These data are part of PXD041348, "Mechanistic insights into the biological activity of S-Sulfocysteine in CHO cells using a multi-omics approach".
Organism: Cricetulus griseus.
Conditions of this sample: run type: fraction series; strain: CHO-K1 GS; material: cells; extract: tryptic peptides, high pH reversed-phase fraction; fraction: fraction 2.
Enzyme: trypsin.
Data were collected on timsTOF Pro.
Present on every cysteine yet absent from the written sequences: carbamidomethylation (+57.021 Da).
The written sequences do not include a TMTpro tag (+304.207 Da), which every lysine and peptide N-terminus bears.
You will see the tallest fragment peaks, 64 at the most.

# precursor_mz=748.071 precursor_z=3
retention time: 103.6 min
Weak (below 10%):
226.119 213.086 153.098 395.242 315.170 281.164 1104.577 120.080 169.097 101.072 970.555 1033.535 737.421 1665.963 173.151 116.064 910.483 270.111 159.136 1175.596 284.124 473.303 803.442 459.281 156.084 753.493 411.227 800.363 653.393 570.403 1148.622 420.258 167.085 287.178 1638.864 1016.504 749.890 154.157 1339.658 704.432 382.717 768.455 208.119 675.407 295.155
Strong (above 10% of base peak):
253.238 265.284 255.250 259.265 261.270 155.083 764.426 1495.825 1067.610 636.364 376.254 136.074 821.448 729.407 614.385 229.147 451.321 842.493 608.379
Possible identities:
* APYQGPDAAPGALDYK, very high, 99%
Mods: only the fixed ones | Molecular formula: C90[13C]14H158N20[15N]4O30 | Monoisotopic mass: 2241.1927 Da | Matched intensity: 31% | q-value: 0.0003 | Measured neutral mass: 2241.191 Da | Termini: one end was not made by the enzyme
Peak assignments: immonium Q 101.072 | immonium Y 136.074 | int. APG 226.119 | int. GPD 270.111 | int. PDA 284.124 | b1 376.254 | y1 451.321 | b2 473.303 | a3 608.379 | y2 614.385 | b3 636.364 | y3 729.407 | b4 764.426 | b5-H2O 803.442 | b5 821.448 | y4 842.493 | y6 970.555 | b7-NH3 1016.504 | b7 1033.535 | y7 1067.610 | b8 1104.577 | b9 1175.596